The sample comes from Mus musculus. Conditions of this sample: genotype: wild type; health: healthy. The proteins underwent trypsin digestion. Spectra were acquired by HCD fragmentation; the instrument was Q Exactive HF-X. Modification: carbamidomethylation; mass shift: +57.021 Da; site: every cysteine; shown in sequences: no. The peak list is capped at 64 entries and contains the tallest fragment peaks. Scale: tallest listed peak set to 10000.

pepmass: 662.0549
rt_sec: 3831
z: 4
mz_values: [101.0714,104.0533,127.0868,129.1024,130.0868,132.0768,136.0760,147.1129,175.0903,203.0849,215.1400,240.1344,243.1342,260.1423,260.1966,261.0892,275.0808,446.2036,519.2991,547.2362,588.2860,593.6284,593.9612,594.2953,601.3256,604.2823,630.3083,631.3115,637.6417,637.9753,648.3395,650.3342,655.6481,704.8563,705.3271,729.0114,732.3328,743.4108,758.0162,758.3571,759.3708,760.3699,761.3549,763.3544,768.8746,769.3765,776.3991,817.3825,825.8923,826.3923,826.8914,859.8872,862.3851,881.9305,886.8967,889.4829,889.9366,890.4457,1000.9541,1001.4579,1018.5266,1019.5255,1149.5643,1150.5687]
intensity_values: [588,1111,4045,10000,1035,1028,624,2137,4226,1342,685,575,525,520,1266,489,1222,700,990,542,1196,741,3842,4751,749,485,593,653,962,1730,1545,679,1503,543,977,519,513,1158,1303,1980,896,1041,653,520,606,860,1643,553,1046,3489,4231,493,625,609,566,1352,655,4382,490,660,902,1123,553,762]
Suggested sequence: NCVSALDLSEHYQEVHTEQETR (prob. 90%)
PTMs: only the fixed ones | Molecular formula: C109H169N33O42S | Monoisotopic mass: 2644.1824 Da | Mass error: +3.1 ppm | Explained intensity: 11% | Backbone bonds with an ion: 7 of 21 | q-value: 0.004 | Taxon: Mus musculus
Assignments: 763.35 [y6]; 886.90 [y14^2+]; 1000.95 [y16^2+]; 705.33 [y17^3+]; 729.01 [y18^3+]; 758.02 [y19^3+]; 275.08 [b2]; 101.07 [immonium Q]; 136.08 [immonium Y]; 758.36 [y19^3+ 13C]; 1001.46 [y16^2+ 13C]
Looks chimeric with: AMKDEEKMELQEMQLK, 3+, precursor 660.99. Ions: 147.11 [y1]; 203.08 [b2]; 260.20 [y2]; 446.20 [b4]; 519.30 [y4]; 648.34 [y5]; 776.40 [y6]; 889.48 [y7]; 1018.53 [y8]; 1149.56 [y9]